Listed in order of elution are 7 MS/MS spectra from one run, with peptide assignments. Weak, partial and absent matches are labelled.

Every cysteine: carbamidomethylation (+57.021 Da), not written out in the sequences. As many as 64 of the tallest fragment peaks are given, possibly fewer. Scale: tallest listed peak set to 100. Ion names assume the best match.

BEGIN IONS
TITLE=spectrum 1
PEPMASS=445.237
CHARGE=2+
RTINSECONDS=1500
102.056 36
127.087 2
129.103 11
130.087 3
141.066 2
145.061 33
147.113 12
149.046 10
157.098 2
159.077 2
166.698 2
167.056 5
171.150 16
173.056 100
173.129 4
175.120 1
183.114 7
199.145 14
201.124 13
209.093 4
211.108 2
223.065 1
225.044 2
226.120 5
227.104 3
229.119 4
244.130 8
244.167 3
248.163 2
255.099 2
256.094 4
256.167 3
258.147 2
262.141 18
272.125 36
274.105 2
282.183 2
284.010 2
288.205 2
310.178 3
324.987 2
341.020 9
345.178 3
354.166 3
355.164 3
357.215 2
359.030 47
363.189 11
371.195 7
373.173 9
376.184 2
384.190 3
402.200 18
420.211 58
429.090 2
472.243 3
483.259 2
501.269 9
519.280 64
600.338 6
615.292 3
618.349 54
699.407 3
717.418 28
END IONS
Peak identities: [(173.056, "b1"), (519.280, "y5"), (420.211, "y4"), (618.349, "y6"), (102.056, "immonium E"), (272.125, "b2"), (145.061, "a1"), (717.418, "y7"), (262.141, "y2"), (402.200, "y4-H2O"), (171.150, "int VV-CO"), (199.145, "int VV"), (147.113, "y1"), (363.189, "y3"), (129.103, "y1-H2O"), (501.269, "y5-H2O"), (373.173, "int VGTD"), (244.130, "a2"), (371.195, "b3"), (600.338, "y6-H2O"), (256.094, "int GTD-H2O"), (130.087, "y1-NH3"), (345.178, "y3-H2O"), (699.407, "y7-H2O"), (256.167, "int VVG"), (258.147, "int VGT"), (357.215, "int VVGT"), (159.077, "int GT"), (274.105, "int GTD"), (141.066, "int GT-H2O"), (157.098, "int VG")]
Interpretation: [+43.0058]-EVVVGTDK
ID confidence: confident, 99%

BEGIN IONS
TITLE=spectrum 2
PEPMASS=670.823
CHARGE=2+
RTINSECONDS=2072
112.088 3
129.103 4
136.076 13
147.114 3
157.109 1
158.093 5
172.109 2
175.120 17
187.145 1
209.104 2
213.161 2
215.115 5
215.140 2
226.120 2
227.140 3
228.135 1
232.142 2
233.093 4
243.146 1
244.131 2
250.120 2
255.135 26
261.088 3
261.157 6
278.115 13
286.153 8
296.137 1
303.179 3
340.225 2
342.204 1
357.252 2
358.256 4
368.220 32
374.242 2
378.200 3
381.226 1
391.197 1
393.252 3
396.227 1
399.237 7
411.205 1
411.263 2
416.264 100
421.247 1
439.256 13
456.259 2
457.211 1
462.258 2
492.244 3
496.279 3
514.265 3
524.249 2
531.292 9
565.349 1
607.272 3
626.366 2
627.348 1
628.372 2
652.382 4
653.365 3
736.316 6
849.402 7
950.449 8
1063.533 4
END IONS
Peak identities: [(136.076, "immonium Y"), (278.115, "b2"), (950.449, "y9"), (849.402, "y8"), (736.316, "y7"), (1063.533, "y10"), (129.103, "y1-H2O"), (147.114, "y1"), (607.272, "y6"), (261.088, "b2-NH3"), (378.200, "y4"), (492.244, "b4"), (250.120, "a2"), (391.197, "b3")]
Interpretation: YNLTLENN[+0.9840]SGSK
ID confidence: possible, 60%
Could also be: YNLTLEN[+0.9840]NSGSK, possible, 40%
The fragments leave the site open.

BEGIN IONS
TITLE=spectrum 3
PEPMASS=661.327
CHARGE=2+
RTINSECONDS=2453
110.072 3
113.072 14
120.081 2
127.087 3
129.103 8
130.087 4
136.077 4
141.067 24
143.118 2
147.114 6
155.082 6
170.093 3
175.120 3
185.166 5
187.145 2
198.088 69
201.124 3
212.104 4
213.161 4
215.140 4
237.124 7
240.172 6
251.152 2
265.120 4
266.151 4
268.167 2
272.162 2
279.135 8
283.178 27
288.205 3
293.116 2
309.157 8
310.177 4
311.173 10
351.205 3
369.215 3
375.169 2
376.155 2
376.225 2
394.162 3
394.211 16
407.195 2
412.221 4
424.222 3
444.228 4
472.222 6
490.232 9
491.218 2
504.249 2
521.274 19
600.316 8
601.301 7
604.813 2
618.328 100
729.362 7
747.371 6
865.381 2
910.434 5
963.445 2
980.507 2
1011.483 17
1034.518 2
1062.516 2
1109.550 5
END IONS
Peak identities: [(618.328, "y5"), (198.088, "b2"), (283.178, "a3"), (141.067, "b1"), (521.274, "y4"), (1011.483, "y8"), (394.211, "b4-H2O"), (113.072, "a1"), (311.173, "b3"), (309.157, "int PPN"), (129.103, "y1-H2O"), (729.362, "y6-H2O"), (601.301, "y5-NH3"), (237.124, "int TY-CO"), (147.114, "y1"), (747.371, "y6"), (472.222, "int PPNY"), (910.434, "y7"), (136.077, "immonium Y"), (310.177, "y2"), (212.104, "int PN"), (412.221, "b4"), (215.140, "int IT"), (130.087, "y1-NH3"), (265.120, "int TY"), (424.222, "y3"), (394.162, "int TYE"), (170.093, "a2"), (491.218, "int TYEP"), (272.162, "int GIT"), (375.169, "int PNY"), (407.195, "y3-NH3"), (293.116, "int YE"), (187.145, "int IT-CO"), (376.155, "int TYE-H2O"), (504.249, "y4-NH3")]
Interpretation: [+43.0058]-PGITYEPPNYK
ID confidence: confident, 99%

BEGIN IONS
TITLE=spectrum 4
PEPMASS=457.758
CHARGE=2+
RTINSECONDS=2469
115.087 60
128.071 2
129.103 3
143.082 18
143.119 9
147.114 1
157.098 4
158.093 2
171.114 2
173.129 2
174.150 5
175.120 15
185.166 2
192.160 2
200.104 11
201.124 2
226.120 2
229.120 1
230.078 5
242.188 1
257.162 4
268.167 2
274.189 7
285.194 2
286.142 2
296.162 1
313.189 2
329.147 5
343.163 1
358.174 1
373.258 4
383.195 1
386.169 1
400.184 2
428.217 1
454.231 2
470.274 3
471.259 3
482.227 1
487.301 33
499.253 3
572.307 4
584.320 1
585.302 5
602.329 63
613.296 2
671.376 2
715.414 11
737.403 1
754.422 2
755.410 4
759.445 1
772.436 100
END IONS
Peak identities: [(772.436, "y7"), (602.329, "y5"), (115.087, "a1"), (487.301, "y4"), (143.082, "b1"), (175.120, "y1"), (200.104, "b2"), (715.414, "y6"), (143.119, "int GI-CO"), (274.189, "y2"), (329.147, "int DNV"), (585.302, "y5-NH3"), (230.078, "int DN"), (257.162, "y2-NH3"), (373.258, "y3"), (755.410, "y7-NH3"), (470.274, "y4-NH3"), (400.184, "int GIDN"), (285.194, "a3"), (171.114, "int GI"), (201.124, "int ID-CO"), (286.142, "int GID"), (158.093, "y1-NH3"), (754.422, "y7-H2O"), (313.189, "b3"), (428.217, "b4"), (229.120, "int ID"), (584.320, "y5-H2O"), (343.163, "int IDN")]
Interpretation: [+43.0058]-VGIDNVVR
ID confidence: confident, 99%

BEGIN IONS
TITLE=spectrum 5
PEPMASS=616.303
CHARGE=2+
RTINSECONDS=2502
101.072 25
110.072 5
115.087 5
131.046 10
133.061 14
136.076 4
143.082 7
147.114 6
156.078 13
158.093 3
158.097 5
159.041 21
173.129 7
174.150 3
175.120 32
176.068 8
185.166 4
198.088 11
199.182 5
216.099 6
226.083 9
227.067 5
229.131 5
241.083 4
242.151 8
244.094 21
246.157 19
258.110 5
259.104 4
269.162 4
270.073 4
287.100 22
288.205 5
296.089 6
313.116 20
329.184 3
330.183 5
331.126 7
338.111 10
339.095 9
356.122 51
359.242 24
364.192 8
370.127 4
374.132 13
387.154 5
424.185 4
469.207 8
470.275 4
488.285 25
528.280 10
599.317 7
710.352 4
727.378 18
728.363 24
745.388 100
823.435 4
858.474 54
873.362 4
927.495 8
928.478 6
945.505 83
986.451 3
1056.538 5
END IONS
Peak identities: [(745.388, "y6"), (945.505, "y8"), (858.474, "y7"), (356.122, "b3-H2O"), (175.120, "y1"), (101.072, "immonium Q"), (488.285, "y4"), (359.242, "y3"), (728.363, "y6-NH3"), (287.100, "b2"), (159.041, "b1"), (246.157, "y2"), (727.378, "y6-H2O"), (374.132, "b3"), (198.088, "int QS-H2O"), (131.046, "a1"), (528.280, "y9-H2O++"), (927.495, "y8-H2O"), (469.207, "b4-H2O"), (364.192, "y6-H2O++"), (242.151, "int LQ"), (599.317, "y5-H2O"), (216.099, "int QS"), (928.478, "y8-NH3"), (1056.538, "y9-NH3"), (229.131, "y2-NH3"), (258.110, "int QE"), (387.154, "int QEE"), (270.073, "b2-NH3"), (259.104, "a2"), (470.275, "y4-H2O"), (873.362, "b7"), (158.093, "y1-NH3"), (329.184, "int QSL"), (986.451, "b8")]
Interpretation: [+43.0058]-DQSLQEELAR
ID confidence: confident, 99%

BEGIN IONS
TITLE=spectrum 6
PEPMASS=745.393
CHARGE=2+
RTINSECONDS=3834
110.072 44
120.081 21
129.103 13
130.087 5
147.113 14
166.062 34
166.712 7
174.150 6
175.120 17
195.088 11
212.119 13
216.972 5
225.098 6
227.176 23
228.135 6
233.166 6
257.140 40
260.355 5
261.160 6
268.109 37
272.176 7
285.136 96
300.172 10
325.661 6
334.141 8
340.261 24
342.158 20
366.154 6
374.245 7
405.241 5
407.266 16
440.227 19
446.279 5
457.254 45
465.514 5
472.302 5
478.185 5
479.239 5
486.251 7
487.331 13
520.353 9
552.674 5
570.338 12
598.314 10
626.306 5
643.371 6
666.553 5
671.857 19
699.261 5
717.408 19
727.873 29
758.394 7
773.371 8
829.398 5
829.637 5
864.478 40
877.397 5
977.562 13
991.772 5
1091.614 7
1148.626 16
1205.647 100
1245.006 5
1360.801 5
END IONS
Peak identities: [(1205.647, "y12"), (285.136, "b2"), (457.254, "y5"), (110.072, "immonium H"), (864.478, "y8"), (257.140, "a2"), (120.081, "immonium F"), (342.158, "b3"), (671.857, "y13++"), (717.408, "y7"), (440.227, "y5-NH3"), (175.120, "y1"), (1148.626, "y11"), (977.562, "y9"), (570.338, "y6"), (195.088, "int HG"), (598.314, "a6"), (773.371, "b7"), (1091.614, "y10"), (366.154, "int HGGN"), (261.160, "int LF"), (233.166, "int LF-CO"), (228.135, "int NL"), (626.306, "b6")]
Interpretation: FHGGNLFFLPGGAR
ID confidence: confident, 99%

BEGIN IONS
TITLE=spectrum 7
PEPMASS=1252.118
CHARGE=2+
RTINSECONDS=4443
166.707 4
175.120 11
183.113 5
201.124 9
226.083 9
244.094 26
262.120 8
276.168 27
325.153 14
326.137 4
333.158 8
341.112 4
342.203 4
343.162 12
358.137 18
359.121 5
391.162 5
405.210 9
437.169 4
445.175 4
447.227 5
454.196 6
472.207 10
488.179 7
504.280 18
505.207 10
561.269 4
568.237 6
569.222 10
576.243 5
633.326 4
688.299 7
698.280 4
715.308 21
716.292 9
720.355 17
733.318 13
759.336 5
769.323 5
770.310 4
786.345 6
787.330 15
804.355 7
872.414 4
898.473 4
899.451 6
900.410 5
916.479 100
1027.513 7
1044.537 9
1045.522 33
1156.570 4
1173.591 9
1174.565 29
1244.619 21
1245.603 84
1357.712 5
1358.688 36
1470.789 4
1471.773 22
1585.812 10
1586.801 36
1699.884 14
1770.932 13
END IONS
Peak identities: [(916.479, "y8"), (1245.603, "y11"), (1586.801, "y14"), (1358.688, "y12"), (1045.522, "y9"), (1174.565, "y10"), (276.168, "y2"), (244.094, "int NE"), (1471.773, "y13"), (715.308, "b6-H2O"), (504.280, "y4"), (358.137, "int NEN"), (720.355, "y6"), (787.330, "b7-NH3"), (325.153, "b3-H2O"), (1699.884, "y15"), (733.318, "b6"), (1770.932, "y16"), (343.162, "b3"), (175.120, "y1"), (505.207, "int NENF"), (472.207, "b4"), (569.222, "b5-NH3"), (405.210, "y3"), (716.292, "b6-NH3"), (201.124, "a2"), (226.083, "int NE-H2O"), (333.158, "int NFA"), (262.120, "int NF"), (804.355, "b7"), (1027.513, "y9-H2O"), (568.237, "b5-H2O"), (786.345, "b7-H2O"), (454.196, "b4-H2O"), (899.451, "y8-NH3"), (391.162, "int ENF"), (900.410, "b8-NH3"), (447.227, "int FAID"), (633.326, "y5"), (342.203, "int IDL"), (326.137, "b3-NH3"), (898.473, "y8-H2O")]
Interpretation: EVNENFAIDLIAEQ[+0.9840]PVSEVETR
ID confidence: probable, 95%

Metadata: In terms of species, the sample is from Homo sapiens. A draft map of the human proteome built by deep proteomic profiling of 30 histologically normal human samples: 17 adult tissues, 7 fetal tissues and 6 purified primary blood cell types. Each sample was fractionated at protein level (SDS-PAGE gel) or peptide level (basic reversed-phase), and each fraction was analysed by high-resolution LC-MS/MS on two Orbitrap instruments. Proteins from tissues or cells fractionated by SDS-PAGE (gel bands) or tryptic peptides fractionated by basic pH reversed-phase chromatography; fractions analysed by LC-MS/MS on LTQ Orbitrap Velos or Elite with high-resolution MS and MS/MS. Digestion was done with trypsin. Fragmented using HCD.